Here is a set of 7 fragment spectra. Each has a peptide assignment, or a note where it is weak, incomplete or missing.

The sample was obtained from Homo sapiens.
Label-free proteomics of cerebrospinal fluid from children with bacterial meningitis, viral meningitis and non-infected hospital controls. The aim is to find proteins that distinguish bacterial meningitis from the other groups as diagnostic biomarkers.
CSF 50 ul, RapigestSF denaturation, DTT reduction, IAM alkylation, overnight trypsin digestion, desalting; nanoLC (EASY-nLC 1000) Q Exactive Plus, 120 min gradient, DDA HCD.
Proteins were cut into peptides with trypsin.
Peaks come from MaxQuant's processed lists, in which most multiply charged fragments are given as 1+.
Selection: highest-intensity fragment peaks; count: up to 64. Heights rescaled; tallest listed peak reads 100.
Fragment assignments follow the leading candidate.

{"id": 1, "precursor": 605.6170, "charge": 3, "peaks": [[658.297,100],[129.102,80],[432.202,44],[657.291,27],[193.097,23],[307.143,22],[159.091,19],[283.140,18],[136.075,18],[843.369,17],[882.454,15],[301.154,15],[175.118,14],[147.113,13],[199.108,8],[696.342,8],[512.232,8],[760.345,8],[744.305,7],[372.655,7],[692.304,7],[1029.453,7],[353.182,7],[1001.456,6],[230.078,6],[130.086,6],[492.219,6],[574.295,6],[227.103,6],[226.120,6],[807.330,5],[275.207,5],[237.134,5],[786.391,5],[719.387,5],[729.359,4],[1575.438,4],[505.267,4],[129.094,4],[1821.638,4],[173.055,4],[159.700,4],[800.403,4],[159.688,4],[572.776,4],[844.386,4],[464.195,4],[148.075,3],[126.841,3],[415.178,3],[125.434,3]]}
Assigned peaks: {"y1": 175.118, "y3": 432.202, "y5": 658.297, "y6": 786.391, "b5": 744.305, "b5^2": 372.655, "b6": 843.369, "b7": 1029.453, "y3-NH3": 415.178, "a1": 193.097, "a7": 1001.456, "internal-PE-CO": 199.108, "internal-PE": 227.103, "imm(Y)": 136.075, "imm(W)": 159.091}
Ranked matches:
#1 [Carbamidomethyl]-YHDRDVWKPEPC[Carbamidomethyl]R (prob. 0.60)
#2 YH[Carbamidomethyl]DRDVWKPEPC[Carbamidomethyl]R (prob. 0.15)

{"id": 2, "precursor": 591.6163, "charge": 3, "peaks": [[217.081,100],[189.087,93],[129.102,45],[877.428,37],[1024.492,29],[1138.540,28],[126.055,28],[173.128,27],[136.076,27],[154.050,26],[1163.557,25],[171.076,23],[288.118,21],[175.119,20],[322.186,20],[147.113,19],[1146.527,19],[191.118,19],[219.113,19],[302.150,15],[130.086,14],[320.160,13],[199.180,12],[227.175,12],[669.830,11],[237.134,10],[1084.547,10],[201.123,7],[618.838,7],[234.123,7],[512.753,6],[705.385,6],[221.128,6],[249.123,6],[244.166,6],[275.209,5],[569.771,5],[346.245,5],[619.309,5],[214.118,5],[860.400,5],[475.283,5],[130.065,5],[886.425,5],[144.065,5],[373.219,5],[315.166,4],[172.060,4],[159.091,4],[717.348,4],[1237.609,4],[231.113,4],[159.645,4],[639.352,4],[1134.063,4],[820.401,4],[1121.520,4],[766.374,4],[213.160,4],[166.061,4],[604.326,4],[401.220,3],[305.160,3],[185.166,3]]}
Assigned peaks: {"y1": 147.113, "y2": 275.209, "y3": 346.245, "y4": 475.283, "y5": 604.326, "y6": 705.385, "y7": 820.401, "y8": 877.428, "y9": 1024.492, "y9^2": 512.753, "y10": 1138.540, "y10^2": 569.771, "y11": 1237.609, "y11^2": 619.309, "y12^2": 669.830, "b2": 217.081, "b3": 288.118, "y1-H2O": 129.102, "y1-NH3": 130.086, "y8-NH3": 860.400, "y10-NH3": 1121.520, "a2": 189.087, "internal-TV-CO": 173.128, "internal-AF-CO": 191.118, "internal-TV": 201.123, "internal-VN": 214.118, "internal-AF": 219.113, "internal-FT-CO": 221.128, "internal-FT-H2O": 231.113, "internal-FT": 249.123, "internal-AFT-H2O": 302.150, "internal-TVN": 315.166, "internal-AFT": 320.160}
Ranked matches:
#1 SEAFTVNFGDTEEAKK (prob. 0.99)

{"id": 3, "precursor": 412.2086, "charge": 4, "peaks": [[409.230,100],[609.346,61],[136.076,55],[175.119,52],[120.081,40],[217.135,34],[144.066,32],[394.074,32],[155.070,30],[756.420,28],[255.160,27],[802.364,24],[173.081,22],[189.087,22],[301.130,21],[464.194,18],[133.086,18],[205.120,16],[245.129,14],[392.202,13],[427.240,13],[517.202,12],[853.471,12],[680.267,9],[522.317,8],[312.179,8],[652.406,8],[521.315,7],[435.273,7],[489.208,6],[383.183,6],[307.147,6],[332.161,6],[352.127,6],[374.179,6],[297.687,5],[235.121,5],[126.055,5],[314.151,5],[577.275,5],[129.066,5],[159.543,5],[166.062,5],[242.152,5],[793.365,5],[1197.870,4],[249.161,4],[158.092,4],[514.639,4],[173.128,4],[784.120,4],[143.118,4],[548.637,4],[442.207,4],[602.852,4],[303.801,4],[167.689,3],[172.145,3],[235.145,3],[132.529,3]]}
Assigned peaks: {"y1": 175.119, "y2": 312.179, "y3": 409.230, "y3^2": 205.120, "y4": 522.317, "y5": 609.346, "y6": 756.420, "y7": 853.471, "y7^2": 427.240, "b4": 517.202, "b5": 680.267, "b6": 793.365, "y1-NH3": 158.092, "y3-NH3": 392.202, "a2": 189.087, "a4": 489.208, "internal-PF-CO": 217.135, "internal-PH": 235.121, "internal-PF": 245.129, "internal-YH": 301.130, "internal-PFS-H2O": 314.151, "internal-PFS": 332.161, "internal-YHY": 464.194, "internal-YHYL": 577.275, "imm(F)": 120.081, "imm(Y)": 136.076}
Ranked matches:
#1 DTYHYLPFSLPHR (prob. 0.99)

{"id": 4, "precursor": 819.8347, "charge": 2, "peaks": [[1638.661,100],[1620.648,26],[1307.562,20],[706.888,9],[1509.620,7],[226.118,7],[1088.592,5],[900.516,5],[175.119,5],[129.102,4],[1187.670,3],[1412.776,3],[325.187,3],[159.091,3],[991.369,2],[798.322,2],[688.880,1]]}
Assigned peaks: {"y1": 175.119, "y12": 1509.620, "parent": 1638.661, "imm(W)": 159.091}
Ranked matches:
#1 ESDWLGQSMFTC[Carbamidomethyl]R with a sodium ion in place of a proton (+21.982 Da) (unlocalised) (prob. 0.30)

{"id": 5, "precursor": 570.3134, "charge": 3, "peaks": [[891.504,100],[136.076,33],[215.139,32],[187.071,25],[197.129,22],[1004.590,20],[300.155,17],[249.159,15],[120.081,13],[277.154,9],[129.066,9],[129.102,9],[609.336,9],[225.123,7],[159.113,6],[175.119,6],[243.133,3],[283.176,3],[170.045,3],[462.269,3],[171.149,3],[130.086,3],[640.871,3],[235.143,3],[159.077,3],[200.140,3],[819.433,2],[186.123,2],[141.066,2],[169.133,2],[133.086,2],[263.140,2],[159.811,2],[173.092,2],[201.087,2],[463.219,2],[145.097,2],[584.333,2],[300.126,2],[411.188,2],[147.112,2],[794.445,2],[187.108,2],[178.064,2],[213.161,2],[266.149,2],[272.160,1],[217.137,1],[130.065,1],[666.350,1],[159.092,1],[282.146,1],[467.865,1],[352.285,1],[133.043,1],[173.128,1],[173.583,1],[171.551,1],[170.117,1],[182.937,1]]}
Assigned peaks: {"y1": 175.119, "y4": 462.269, "y5": 609.336, "y6": 794.445, "y7": 891.504, "y8": 1004.590, "y9^2": 584.333, "y10^2": 640.871, "b2": 243.133, "b3": 300.155, "b2-H2O": 225.123, "b3-H2O": 282.146, "b4-H2O": 411.188, "a2": 215.139, "a3": 272.160, "internal-GE-CO": 159.077, "internal-GE": 187.071, "internal-LY-CO": 249.159, "internal-LY": 277.154, "internal-PK[Carbamidomethyl]": 283.176, "internal-GELY": 463.219, "imm(F)": 120.081, "imm(Y)": 136.076}
Ranked matches:
#1 EIGELYLPK[Carbamidomethyl]FSISR (prob. 0.75)

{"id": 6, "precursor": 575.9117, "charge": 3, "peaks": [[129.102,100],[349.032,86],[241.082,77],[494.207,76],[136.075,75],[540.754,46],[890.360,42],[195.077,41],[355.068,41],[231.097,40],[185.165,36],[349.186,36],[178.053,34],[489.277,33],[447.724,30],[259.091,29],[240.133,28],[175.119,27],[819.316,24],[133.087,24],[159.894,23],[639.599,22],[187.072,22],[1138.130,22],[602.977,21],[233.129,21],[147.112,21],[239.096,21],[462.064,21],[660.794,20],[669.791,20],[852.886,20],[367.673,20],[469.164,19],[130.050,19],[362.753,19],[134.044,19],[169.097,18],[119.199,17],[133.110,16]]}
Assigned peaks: {"y1": 175.119, "y4": 489.277, "y7^2": 447.724, "y9^2": 540.754, "y11^2": 669.791, "b2": 259.091, "y11-H2O^2": 660.794, "b2-H2O": 241.082, "a2": 231.097, "imm(Y)": 136.075}
Ranked matches:
#1 EEEEEGENYQKGER (prob. 0.90)

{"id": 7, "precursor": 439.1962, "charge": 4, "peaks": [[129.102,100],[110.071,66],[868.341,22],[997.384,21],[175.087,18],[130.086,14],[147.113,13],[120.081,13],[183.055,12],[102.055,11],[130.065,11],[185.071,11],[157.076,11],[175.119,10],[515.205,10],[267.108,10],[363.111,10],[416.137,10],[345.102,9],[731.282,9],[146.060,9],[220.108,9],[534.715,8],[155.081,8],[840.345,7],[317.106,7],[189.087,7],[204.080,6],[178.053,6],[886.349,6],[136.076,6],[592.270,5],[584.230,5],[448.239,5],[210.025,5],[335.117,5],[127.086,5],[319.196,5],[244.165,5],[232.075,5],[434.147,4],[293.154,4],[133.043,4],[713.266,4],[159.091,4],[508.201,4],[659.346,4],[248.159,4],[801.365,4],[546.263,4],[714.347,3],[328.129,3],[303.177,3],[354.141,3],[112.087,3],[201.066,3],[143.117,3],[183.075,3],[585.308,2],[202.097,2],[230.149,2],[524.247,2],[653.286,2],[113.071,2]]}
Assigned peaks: {"y1": 147.113, "b4^2": 267.108, "b10^2": 653.286, "y1-H2O": 129.102, "y1-NH3": 130.086, "b4-H2O": 515.205, "imm(H)": 110.071, "imm(R-NH3)": 112.087, "imm(C(cam))": 133.043, "imm(W)": 159.091}
Ranked matches:
#1 TC[Carbamidomethyl]RDLKM[Oxidation]C[Carbamidomethyl]HSDWK selected as M+1 (prob. 0.40)